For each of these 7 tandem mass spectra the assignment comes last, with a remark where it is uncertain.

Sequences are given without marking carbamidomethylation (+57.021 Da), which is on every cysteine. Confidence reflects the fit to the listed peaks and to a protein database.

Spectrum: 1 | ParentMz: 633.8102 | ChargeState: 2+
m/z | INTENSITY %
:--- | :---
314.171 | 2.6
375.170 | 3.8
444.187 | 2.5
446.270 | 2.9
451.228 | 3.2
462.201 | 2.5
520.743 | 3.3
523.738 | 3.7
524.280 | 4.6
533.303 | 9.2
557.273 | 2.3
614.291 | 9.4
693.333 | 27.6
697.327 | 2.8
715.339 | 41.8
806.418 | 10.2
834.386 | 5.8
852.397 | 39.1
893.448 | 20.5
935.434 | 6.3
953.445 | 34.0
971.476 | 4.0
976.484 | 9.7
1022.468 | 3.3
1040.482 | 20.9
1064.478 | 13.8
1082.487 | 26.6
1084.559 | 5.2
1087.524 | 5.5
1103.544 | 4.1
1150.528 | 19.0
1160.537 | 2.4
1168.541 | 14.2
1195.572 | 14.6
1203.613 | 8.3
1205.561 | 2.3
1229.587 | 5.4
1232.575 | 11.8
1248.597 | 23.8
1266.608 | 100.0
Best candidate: ALEM[Oxidation]LQNEFR
Confidence: very high
Runners-up: n/a
Mods: oxidation on M4
Matched intensity: 45%
Protein's organism: Mus musculus
Peak annotations: 314.171 is b3, 451.228 is y3, 693.333 is y5, 806.418 is y6, 935.434 is y7-H2O, 953.445 is y7, 1064.478 is y8-H2O, 1082.487 is y8, 1195.572 is y9, 1266.608 is prec

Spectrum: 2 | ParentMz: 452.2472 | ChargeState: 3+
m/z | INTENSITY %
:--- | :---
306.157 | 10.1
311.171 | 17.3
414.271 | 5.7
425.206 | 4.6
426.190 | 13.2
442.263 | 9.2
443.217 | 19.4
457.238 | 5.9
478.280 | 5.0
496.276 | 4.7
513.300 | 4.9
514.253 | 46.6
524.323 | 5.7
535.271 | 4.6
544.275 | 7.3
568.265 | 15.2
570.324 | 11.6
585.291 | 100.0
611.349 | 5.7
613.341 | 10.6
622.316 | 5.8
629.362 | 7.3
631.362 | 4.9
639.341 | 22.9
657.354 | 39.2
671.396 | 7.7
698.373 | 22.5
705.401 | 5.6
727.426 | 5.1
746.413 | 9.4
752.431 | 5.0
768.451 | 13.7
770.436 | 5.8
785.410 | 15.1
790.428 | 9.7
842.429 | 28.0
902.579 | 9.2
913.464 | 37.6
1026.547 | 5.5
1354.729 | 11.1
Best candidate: KAEIAGSIAAHMR
Confidence: very high
Runners-up: n/a
Mods: none
Matched intensity: 81%
Protein's organism: Mus musculus
Peak annotations: 306.157 is y2, 311.171 is b3-H2O, 414.271 is a4, 425.206 is y3-H2O, 426.190 is y3-NH3, 442.263 is b4, 443.217 is y3, 457.238 is y9(2+), 496.276 is b5-NH3, 513.300 is b5, 514.253 is y4, 568.265 is y5-NH3, 570.324 is b6, 585.291 is y5, 629.362 is a7, 639.341 is b7-H2O, 657.354 is b7, 698.373 is y6, 752.431 is b8-H2O, 770.436 is b8, 785.410 is y7, 842.429 is y8, 913.464 is y9, 1026.547 is y10, 1354.729 is prec

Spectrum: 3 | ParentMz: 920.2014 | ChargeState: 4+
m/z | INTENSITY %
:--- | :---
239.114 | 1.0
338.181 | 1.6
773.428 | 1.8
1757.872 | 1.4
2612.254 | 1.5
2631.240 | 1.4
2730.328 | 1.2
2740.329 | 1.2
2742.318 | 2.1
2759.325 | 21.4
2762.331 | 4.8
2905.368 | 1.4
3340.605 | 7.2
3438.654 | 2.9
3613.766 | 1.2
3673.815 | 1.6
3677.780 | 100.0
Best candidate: THVPM[Oxidation]LQVWTADKPHPQEEYLDCLWAQIQK
Confidence: low
Runners-up: n/a
Peak annotations: 239.114 is b2, 338.181 is b3, 773.428 is y6, 1757.872 is b15, 2905.368 is b24, 3340.605 is y27, 3677.780 is prec

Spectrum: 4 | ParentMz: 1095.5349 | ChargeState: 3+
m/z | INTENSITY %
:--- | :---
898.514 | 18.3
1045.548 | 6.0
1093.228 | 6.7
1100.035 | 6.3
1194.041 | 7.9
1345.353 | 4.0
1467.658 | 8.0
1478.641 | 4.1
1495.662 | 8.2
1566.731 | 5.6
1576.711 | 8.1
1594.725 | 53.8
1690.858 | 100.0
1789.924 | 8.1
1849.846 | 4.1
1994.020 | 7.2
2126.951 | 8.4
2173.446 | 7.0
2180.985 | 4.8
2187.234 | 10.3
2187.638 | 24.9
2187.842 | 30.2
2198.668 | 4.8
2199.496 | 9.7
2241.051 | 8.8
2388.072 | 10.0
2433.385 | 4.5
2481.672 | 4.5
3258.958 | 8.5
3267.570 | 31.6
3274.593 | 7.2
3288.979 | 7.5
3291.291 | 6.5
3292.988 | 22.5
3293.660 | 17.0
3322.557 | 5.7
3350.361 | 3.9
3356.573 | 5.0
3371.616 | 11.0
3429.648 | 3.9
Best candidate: SYNFHTGLDQQGFVPGTNYLM[Oxidation]PWDIVIR
Confidence: high
Runners-up: n/a
Mods: oxidation on M21
Matched intensity: 48%
Protein's organism: Mus musculus
Peak annotations: 898.514 is y7, 1045.548 is y8, 1194.041 is b21(2+), 1467.658 is a13, 1478.641 is b13-NH3, 1495.662 is b13, 1566.731 is a14, 1576.711 is b14-H2O, 1594.725 is b14, 1690.858 is y14, 1789.924 is y15, 1849.846 is b17, 1994.020 is y17, 2126.951 is b19

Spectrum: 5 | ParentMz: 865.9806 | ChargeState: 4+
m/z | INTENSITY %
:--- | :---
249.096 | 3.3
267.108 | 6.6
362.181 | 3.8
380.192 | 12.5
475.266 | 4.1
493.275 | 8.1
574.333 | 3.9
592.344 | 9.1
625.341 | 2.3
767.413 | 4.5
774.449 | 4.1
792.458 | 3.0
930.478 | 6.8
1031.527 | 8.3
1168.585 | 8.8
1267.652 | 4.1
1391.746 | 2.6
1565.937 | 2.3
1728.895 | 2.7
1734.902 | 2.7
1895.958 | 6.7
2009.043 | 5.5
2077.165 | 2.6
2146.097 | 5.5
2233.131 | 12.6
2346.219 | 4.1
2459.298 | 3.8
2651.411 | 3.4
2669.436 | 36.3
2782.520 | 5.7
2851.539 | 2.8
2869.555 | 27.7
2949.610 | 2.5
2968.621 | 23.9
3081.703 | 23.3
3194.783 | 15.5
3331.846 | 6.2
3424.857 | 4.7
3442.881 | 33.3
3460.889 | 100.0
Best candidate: EHLLVSIPLLISHLEAESIVVHTYAAHALER
Confidence: very high
Runners-up: n/a
Mods: none
Matched intensity: 89%
Protein's organism: Mus musculus
Peak annotations: 249.096 is b2-H2O, 267.108 is b2, 362.181 is b3-H2O, 380.192 is b3, 475.266 is b4-H2O, 493.275 is b4, 574.333 is b5-H2O, 592.344 is b5, 625.341 is y5, 767.413 is y7, 774.449 is b7-H2O, 792.458 is b7, 930.478 is y8, 1031.527 is y9, 1168.585 is y10, 1267.652 is y11, 1565.937 is b14, 1895.958 is y17, 2009.043 is y18, 2077.165 is b19-H2O, 2146.097 is y19, 2233.131 is y20, 2346.219 is y21, 2459.298 is y22, 2651.411 is y24-H2O, 2669.436 is y24, 2782.520 is y25, 2851.539 is y26-H2O, 2869.555 is y26, 2968.621 is y27, 3081.703 is y28, 3194.783 is y29, 3331.846 is y30, 3460.889 is prec

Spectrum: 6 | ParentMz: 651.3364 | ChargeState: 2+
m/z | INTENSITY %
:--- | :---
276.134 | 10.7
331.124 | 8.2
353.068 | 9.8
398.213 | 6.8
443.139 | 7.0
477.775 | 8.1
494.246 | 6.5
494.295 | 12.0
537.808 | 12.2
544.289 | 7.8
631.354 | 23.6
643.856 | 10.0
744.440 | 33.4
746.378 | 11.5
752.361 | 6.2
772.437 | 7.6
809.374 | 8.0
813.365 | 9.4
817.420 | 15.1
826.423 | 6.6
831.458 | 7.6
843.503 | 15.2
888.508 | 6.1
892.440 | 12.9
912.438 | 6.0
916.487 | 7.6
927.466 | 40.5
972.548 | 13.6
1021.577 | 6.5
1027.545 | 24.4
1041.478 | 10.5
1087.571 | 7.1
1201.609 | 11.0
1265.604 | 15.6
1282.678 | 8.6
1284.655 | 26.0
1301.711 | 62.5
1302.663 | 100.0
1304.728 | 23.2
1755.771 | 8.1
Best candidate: FQVTWELHNK
Confidence: high
Runners-up: n/a
Mods: none
Matched intensity: 10%
Protein's organism: Mus musculus
Peak annotations: 276.134 is b2, 398.213 is y3, 826.423 is y6, 927.466 is y7

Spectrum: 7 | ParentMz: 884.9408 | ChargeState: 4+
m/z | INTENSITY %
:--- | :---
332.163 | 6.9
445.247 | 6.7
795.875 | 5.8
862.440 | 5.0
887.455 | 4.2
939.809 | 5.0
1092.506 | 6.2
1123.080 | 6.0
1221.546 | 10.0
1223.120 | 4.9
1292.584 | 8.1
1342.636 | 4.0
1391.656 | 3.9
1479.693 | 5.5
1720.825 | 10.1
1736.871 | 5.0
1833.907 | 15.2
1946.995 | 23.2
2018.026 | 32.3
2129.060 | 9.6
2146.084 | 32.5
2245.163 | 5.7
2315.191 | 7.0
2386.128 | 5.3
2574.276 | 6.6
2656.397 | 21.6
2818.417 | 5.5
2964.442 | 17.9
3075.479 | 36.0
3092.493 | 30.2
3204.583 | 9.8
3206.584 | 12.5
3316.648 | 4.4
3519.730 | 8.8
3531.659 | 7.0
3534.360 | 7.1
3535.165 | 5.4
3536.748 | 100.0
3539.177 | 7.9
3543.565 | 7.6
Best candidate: M[Oxidation]ALIQM[Oxidation]GSVEEAVQALIELHNHDLGENHHLR
Confidence: high
Runners-up: n/a
Mods: oxidation on M1 and oxidation on M6
Matched intensity: 74%
Protein's organism: Mus musculus
Peak annotations: 332.163 is b3, 445.247 is b4, 939.809 is y25(3+), 1092.506 is b10, 1123.080 is y19(2+), 1221.546 is b11, 1223.120 is y21(2+), 1292.584 is b12, 1391.656 is b13, 1479.693 is b27-NH3(2+), 1720.825 is y14, 1833.907 is y15, 1946.995 is y16, 2018.026 is y17, 2129.060 is y18-NH3, 2146.084 is y18, 2245.163 is y19, 2574.276 is y22, 2964.442 is y26, 3075.479 is y27-NH3, 3092.493 is y27, 3536.748 is prec

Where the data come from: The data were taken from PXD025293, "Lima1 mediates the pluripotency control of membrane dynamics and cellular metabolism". Taxon: Mus musculus. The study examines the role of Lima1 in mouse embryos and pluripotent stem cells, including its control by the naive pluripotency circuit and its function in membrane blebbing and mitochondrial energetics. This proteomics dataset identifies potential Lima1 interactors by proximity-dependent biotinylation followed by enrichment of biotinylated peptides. The protease used was trypsin. Note that the instrument was timsTOF Pro. Charge deconvolution was applied to those fragments whose charge was readable.